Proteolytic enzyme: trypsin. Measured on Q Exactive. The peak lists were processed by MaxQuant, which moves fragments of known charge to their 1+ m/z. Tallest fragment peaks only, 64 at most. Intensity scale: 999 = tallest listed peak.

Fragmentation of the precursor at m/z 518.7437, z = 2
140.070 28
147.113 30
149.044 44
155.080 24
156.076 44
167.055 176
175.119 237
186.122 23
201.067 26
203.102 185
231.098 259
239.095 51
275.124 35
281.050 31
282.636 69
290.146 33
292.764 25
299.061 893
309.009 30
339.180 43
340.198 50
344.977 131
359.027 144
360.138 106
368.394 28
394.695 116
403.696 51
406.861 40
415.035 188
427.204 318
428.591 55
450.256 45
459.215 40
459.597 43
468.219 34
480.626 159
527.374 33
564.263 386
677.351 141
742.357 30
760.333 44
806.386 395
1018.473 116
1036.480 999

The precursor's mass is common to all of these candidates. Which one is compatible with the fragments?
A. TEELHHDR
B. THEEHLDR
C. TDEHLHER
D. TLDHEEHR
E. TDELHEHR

Result: A, TEELHHDR.

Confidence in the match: firm, 99%
Ion assignments: 175.119 (y1) | 203.102 (a2) | 231.098 (b2) | 275.124 (int. HH) | 282.636 (y4^2+) | 290.146 (y2) | 339.180 (y5^2+) | 360.138 (b3) | 394.695 (y6-H2O^2+) | 403.696 (y6^2+) | 427.204 (y3) | 459.215 (y7-H2O^2+) | 468.219 (y7^2+) | 564.263 (y4) | 677.351 (y5) | 806.386 (y6) | 1036.480 (prec)